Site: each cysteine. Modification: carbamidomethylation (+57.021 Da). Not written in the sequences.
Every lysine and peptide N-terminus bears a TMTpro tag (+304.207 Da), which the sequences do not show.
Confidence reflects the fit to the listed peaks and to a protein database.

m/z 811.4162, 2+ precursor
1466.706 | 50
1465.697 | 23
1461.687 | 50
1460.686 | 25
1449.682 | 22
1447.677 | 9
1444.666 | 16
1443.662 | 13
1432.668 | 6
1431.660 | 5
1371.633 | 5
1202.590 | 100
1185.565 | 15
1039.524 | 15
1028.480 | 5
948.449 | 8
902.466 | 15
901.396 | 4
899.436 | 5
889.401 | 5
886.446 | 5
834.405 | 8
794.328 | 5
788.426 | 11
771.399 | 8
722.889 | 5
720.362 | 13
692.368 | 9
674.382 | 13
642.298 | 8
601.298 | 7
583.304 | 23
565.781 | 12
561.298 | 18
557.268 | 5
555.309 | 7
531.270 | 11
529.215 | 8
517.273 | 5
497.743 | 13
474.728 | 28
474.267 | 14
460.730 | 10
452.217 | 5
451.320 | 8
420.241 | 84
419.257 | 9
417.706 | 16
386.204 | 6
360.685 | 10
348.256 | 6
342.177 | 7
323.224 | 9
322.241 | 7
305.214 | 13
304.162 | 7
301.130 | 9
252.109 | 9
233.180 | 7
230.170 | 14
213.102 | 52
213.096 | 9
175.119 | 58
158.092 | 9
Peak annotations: y1 (175.119); y2 (304.162); y4 (474.267); y5 (561.298); y6 (674.382); y7 (788.426); y8 (902.466); y9 (1039.524); y10 (1202.590); b1 (420.241); b2 (583.304); b3 (720.362); b4 (834.405); b5 (948.449); b5^2+ (474.728); b6^2+ (531.270); y1-NH3 (158.092); y3-NH3 (386.204); y7-NH3 (771.399); y10-NH3 (1185.565); b7-H2O^2+ (565.781); b8-H2O^2+ (601.298); a2 (555.309); a3 (692.368); internal HN (252.109); internal YH (301.130); internal NNL (342.177); internal YHNN (529.215); whole tag (305.214)
Peptide call: DYHNNLSAVER, probability 99%
Molecular formula: C63[13C]7H109N19[15N]2O23
Calculated mass: 1620.8181 Da
Mass error: -0.1 ppm
Taxon: Rattus norvegicus

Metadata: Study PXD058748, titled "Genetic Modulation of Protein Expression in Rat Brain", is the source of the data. Source species: Rattus norvegicus. Recorded for this sample: material: whole brain. Peptides were generated by digestion with trypsin. Setup: Orbitrap Fusion, HCD.